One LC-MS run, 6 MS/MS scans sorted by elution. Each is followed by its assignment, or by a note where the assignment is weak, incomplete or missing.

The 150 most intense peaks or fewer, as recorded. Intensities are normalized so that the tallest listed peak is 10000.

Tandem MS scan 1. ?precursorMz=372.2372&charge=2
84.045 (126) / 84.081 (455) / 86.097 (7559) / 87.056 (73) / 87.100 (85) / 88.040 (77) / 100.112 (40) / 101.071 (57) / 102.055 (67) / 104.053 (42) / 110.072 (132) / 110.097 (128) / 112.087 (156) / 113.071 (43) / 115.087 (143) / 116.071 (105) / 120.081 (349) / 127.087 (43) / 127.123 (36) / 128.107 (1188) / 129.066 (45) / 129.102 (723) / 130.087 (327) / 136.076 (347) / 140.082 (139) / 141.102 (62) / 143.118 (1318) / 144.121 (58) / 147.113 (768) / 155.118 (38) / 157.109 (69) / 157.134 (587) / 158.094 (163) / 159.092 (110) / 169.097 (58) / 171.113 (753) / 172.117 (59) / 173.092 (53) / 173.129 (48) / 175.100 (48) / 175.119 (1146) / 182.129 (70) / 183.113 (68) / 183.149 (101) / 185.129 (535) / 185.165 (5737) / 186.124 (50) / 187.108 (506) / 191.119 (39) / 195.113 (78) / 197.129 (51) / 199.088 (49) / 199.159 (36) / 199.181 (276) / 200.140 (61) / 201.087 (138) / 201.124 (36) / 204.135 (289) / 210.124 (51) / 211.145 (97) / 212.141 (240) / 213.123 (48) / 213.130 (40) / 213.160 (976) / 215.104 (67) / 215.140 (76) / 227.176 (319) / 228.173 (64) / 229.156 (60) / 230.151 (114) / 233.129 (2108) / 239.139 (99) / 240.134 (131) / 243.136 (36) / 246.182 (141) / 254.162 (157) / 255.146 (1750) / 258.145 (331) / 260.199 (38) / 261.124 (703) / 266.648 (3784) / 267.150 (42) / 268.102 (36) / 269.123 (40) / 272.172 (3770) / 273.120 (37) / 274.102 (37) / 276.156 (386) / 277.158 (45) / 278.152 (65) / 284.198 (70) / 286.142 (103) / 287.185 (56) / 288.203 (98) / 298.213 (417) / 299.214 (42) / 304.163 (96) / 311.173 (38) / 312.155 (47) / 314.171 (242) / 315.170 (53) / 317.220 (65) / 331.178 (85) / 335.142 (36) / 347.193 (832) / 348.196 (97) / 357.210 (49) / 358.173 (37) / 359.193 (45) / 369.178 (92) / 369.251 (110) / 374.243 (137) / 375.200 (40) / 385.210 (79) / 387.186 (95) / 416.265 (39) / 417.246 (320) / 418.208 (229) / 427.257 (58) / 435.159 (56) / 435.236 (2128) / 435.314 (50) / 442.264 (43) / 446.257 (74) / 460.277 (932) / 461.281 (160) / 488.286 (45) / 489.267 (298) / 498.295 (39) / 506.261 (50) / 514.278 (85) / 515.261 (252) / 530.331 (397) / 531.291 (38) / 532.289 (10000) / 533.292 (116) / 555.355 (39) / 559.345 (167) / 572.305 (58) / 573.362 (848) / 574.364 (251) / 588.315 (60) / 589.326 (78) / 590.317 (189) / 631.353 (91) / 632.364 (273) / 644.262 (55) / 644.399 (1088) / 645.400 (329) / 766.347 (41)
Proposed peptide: VAILAEK (favoured, 65%) or VALLAEK (outside chance, 30%)
What each peak is, taking the likeliest candidate:
ion	m/z
E-18 immonium	84.045
K-17 immonium	84.081
L/I immonium	86.097
L/I immonium isotope	87.100
E immonium	102.055
y1-18	129.102
y1-17	130.087
a2	143.118
a2 isotope	144.121
y1	147.113
b2	171.113
b2 isotope	172.117
y2-18	258.145
y2	276.156
y2 isotope	277.158
b3	284.198
y5^2	287.185
AIL internal	298.213
AIL internal isotope	299.214
LAE internal	314.171
y3	347.193
y3 isotope	348.196
AILA internal	369.251
ILAE internal	427.257
y4-18	442.264
y4	460.277
y4 isotope	461.281
y5-18	555.355
y5	573.362
y5 isotope	574.364
y6	644.399
y6 isotope	645.400

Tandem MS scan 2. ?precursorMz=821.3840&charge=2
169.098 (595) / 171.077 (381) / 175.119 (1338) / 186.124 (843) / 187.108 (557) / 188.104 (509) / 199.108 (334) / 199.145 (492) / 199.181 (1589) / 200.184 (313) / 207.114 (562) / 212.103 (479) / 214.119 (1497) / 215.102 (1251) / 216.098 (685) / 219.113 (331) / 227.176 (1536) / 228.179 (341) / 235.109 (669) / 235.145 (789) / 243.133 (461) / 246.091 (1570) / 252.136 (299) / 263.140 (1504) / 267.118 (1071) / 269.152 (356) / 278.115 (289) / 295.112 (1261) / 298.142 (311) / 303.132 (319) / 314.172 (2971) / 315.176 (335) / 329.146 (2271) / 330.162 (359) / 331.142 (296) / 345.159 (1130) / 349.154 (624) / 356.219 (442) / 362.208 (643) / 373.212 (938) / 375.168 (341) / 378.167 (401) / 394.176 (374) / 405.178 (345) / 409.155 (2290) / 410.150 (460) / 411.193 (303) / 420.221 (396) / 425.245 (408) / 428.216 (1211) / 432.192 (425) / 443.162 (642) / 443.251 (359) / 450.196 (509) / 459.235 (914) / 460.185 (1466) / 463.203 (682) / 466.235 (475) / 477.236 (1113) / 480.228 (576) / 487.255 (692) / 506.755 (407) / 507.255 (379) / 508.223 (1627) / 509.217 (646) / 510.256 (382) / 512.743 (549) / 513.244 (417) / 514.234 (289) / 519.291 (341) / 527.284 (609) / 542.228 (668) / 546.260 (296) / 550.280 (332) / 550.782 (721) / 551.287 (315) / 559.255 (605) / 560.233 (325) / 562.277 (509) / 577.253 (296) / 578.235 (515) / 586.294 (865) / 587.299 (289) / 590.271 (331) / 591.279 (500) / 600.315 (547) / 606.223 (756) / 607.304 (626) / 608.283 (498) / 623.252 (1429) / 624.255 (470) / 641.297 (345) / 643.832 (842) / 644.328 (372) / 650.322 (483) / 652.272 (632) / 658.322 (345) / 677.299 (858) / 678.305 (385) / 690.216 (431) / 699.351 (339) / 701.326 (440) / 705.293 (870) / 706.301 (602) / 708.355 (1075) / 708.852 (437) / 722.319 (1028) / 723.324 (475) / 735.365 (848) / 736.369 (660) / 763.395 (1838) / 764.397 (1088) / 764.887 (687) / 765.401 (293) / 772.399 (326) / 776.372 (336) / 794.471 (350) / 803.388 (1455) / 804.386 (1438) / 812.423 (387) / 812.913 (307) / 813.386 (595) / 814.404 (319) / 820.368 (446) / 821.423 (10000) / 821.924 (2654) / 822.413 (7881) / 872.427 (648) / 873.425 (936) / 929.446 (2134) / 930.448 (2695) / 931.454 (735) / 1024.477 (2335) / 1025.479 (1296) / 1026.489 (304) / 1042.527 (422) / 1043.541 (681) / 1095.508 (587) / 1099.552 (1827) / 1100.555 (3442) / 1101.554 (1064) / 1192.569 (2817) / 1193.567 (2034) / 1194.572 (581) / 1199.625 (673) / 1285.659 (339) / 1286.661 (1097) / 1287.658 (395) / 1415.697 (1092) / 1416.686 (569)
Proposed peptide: FSNTPAPNYYNPEK (probable, 90%)
What each peak is:
ion	m/z
a2	207.114
b2	235.109
b3-18	331.142
b3	349.154
y3	373.212
b4-18	432.192
b4	450.196
y4	487.255
y8^2	512.743
y8^2 isotope	513.244
y5	650.322
y6	813.386
y8	1024.477
y8 isotope	1025.479
y8 2nd isotope	1026.489
y9	1095.508
y10	1192.569
y10 isotope	1193.567
y10 2nd isotope	1194.572

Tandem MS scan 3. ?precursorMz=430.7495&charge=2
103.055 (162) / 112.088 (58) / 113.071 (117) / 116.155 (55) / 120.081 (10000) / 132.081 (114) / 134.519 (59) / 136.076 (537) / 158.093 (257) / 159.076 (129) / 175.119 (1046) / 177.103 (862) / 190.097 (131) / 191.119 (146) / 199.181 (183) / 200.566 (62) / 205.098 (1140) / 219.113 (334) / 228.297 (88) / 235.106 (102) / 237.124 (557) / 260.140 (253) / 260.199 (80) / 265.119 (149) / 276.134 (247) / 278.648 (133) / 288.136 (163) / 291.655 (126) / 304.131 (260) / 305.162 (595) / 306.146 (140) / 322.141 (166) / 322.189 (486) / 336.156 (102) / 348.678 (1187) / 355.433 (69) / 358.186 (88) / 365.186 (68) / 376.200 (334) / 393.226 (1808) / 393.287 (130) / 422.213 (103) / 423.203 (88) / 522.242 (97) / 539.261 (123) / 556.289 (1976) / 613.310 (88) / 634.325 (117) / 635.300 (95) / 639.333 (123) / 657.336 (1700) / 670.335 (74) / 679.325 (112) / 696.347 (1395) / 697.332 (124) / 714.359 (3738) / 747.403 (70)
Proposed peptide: none found
Several fragments fit a peptide of similar m/z: FGTYAFR, 2+, precursor 431.22. Ions: y1 175.119, b2 205.098, b3 306.146, y2 322.189, y3 393.226, y4 556.289, y5 657.336, y6 714.359

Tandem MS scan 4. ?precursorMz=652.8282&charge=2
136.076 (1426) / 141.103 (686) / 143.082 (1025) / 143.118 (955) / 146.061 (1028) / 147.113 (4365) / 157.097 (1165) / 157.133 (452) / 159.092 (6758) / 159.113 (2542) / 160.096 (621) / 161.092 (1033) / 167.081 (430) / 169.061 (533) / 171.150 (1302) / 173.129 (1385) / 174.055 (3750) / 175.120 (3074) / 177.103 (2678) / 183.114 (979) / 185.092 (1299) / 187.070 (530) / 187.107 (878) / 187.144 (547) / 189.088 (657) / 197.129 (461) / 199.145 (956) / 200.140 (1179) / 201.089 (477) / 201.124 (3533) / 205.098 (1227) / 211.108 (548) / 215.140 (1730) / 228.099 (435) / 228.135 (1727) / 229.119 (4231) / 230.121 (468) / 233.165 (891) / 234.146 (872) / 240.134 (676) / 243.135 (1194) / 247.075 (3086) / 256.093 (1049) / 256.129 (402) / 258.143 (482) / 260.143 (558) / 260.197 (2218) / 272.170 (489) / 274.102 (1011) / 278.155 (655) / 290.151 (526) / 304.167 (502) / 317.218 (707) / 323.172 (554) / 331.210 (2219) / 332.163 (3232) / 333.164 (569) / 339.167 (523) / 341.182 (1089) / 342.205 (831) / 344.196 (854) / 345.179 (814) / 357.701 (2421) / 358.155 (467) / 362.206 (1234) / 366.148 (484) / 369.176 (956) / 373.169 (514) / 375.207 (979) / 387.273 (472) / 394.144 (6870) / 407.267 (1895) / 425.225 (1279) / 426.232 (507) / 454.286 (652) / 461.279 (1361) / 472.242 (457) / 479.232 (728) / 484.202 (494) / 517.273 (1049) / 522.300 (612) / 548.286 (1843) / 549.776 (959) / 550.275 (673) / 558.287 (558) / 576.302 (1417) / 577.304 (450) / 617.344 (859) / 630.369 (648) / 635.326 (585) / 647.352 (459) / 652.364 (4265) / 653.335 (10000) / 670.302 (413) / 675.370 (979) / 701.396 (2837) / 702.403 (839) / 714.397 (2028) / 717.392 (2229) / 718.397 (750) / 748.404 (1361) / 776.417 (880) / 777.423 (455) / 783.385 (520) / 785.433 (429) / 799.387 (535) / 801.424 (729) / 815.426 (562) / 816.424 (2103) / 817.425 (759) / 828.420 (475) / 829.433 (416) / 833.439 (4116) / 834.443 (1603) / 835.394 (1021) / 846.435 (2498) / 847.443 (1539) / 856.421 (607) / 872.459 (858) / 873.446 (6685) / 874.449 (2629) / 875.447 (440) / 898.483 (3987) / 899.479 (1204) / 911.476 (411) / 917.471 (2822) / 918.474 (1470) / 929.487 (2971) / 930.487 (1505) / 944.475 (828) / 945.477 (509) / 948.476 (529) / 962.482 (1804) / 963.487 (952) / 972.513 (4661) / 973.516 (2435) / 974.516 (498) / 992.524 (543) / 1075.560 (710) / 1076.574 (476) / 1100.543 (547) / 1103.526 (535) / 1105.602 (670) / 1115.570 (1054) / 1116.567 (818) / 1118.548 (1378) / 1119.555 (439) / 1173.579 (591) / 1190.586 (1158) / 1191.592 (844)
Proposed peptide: no peptide assigned
Several fragments fit a peptide of similar m/z: GFSDPSPPFTPR, 2+, precursor 652.82. Ions: y1 175.120, b2 205.098, y2 272.170, y5 617.344, y6 714.397, y7 801.424, y8 898.483, y10 1100.543

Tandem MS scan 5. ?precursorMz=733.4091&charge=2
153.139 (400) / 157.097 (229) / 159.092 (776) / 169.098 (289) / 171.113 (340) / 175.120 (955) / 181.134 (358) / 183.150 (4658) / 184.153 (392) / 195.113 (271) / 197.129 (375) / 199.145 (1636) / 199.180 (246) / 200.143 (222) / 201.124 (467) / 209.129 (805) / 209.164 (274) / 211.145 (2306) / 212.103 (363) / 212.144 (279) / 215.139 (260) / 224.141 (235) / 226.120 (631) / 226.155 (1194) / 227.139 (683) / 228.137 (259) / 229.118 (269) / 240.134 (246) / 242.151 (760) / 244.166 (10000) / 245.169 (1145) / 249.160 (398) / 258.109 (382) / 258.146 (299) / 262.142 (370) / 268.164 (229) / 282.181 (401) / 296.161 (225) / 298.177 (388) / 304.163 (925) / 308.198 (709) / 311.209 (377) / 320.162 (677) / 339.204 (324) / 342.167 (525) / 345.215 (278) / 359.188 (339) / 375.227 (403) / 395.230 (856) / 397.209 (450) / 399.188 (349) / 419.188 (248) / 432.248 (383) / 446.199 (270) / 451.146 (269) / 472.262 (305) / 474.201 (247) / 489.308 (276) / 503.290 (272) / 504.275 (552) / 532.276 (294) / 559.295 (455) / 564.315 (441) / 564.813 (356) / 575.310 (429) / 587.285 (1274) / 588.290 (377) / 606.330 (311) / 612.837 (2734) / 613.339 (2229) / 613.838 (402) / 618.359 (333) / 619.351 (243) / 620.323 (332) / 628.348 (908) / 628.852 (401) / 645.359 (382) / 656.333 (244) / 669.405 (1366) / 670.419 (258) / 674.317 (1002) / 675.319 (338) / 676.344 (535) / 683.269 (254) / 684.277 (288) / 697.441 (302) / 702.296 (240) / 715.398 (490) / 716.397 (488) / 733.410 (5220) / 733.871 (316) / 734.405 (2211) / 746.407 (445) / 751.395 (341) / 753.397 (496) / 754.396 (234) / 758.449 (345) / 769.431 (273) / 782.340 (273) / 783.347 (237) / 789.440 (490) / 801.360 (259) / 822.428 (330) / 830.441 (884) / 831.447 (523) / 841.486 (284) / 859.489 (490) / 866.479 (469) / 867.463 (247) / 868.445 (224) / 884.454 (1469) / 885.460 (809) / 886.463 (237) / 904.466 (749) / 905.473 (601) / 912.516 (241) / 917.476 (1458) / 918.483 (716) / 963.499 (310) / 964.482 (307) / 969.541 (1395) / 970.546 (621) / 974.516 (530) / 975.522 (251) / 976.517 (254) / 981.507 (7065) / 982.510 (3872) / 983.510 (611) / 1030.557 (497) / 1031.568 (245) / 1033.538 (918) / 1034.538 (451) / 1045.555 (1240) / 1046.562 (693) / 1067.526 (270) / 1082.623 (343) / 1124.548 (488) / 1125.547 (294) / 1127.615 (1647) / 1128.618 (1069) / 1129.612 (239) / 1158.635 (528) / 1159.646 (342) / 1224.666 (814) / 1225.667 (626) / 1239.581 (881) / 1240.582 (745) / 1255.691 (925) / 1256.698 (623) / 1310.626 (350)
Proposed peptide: AGLPPISPNFIDPK (probable, 95%)
Source protein: NADH dehydrogenase [ubiquinone] 1 beta subcomplex subunit 11, mitochondrial (101739775, A0A8R2AL56)
What each peak is:
ion	m/z
b3-18	224.141
y2-18	226.155
y2-17	227.139
b3	242.151
y2	244.166
y2 isotope	245.169
GLP internal	268.164
PIS internal	298.177
LPP internal	308.198
a4	311.209
b4	339.204
y3-17	342.167
PPIS internal	395.230
y10^2	564.315
y10^2 isotope	564.813
PNFID internal	587.285
PNFID internal isotope	588.290
PPISPN internal	606.330
y11^2	612.837
y11^2 isotope	613.339
y11^2 2nd isotope	613.838
b7-18	618.359
y5	619.351
parent^2	733.410
y7	830.441
y7 isotope	831.447
y8	917.476
y8 isotope	918.483
y9	1030.557
y9 isotope	1031.568
y10	1127.615
y10 isotope	1128.618
y10 2nd isotope	1129.612
y11	1224.666
y11 isotope	1225.667

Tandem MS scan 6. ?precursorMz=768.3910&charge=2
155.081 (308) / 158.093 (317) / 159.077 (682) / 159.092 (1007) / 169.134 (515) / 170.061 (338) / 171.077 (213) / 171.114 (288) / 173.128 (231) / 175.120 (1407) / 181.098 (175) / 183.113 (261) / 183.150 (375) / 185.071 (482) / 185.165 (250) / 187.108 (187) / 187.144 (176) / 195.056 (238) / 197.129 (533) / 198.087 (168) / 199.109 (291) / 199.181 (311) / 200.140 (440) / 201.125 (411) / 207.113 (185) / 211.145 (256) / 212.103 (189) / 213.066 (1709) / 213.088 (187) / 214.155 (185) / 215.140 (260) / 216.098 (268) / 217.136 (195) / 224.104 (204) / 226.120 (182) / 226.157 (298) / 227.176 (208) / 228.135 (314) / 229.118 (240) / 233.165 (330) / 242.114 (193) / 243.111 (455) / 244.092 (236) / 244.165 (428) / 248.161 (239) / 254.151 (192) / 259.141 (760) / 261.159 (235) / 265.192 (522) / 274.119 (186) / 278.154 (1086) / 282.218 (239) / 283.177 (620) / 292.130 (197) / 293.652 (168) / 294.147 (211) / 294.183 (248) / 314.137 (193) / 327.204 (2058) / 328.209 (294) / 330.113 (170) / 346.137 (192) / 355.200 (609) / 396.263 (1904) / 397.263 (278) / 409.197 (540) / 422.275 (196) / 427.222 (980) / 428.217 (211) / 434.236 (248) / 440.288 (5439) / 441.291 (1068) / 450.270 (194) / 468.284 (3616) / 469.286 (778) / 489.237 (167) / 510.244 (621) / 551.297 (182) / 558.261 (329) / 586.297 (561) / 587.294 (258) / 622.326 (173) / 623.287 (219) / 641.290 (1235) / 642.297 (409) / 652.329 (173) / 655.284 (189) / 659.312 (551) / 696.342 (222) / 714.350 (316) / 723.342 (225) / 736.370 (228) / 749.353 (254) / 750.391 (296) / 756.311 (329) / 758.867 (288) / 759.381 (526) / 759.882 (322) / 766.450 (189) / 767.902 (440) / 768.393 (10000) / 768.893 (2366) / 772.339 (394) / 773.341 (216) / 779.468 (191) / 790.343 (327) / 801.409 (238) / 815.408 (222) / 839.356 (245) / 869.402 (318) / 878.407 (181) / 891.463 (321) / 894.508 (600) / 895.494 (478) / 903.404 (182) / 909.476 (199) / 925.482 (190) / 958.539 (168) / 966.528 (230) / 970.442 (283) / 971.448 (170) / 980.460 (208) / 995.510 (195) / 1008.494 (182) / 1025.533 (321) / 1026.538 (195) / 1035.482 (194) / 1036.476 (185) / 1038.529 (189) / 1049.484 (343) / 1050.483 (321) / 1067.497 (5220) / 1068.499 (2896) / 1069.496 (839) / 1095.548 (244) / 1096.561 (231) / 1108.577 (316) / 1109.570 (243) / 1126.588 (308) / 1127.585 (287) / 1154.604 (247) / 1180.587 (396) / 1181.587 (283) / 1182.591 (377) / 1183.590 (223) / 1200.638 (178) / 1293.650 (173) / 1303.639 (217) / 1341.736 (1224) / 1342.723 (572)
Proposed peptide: none found

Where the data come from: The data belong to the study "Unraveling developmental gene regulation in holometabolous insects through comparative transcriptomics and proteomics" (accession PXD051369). Species sampled: Bombyx mori. Recorded for this sample: material: whole animal; time: pupa, day 3 post-pupation; stage: pupa. Digestion of the proteins employed trypsin. MS instrument: Orbitrap Exploris 480 | fragmentation: HCD.